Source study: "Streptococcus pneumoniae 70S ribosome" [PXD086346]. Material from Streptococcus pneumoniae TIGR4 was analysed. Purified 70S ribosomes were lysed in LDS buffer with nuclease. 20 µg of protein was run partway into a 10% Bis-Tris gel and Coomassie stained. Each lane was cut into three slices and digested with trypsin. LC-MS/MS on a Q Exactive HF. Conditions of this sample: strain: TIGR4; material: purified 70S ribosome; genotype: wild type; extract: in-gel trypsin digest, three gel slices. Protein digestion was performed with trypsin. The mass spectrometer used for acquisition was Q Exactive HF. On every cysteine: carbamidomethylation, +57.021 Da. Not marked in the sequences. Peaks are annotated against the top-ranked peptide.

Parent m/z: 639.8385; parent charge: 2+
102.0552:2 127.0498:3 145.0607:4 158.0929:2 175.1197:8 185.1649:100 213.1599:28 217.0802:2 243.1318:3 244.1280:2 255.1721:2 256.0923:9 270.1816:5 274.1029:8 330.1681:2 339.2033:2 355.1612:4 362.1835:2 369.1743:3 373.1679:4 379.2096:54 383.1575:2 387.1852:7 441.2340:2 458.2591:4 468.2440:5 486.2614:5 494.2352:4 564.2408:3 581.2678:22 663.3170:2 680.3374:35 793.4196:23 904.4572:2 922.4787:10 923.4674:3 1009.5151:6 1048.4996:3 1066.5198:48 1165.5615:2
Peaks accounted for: a2 185.1649, y3 379.2096, y10 1066.5198, y6 680.3374, b2 213.1599, y7 793.4196, y5 581.2678, y8 922.4787, internal GSE-H2O 256.0923, internal GSE 274.1029, y1 175.1197, internal GSEI 387.1852, b3 270.1816, b5 486.2614, b5-H2O 468.2440, y4 494.2352, internal GS 145.0607, a5 458.2591, y5-NH3 564.2408, y10-H2O 1048.4996, internal GS-H2O 127.0498, y1-NH3 158.0929, y3-NH3 362.1835, internal SE 217.0802, y6-NH3 663.3170, internal SEI 330.1681, imm. E 102.0552, y8-H2O 904.4572, internal VGS 244.1280, b4-H2O 339.2033
ID: LVGSEIVSDGFR (99%)
Mods: none
Formula: C56H91N15O19
Intensity explained: 93%
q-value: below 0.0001
From protein: Sugar ABC transporter, ATP-binding protein (msmK, A0A0H2UQW6)
Residues: 258-269
Measured neutral mass: 1277.662 Da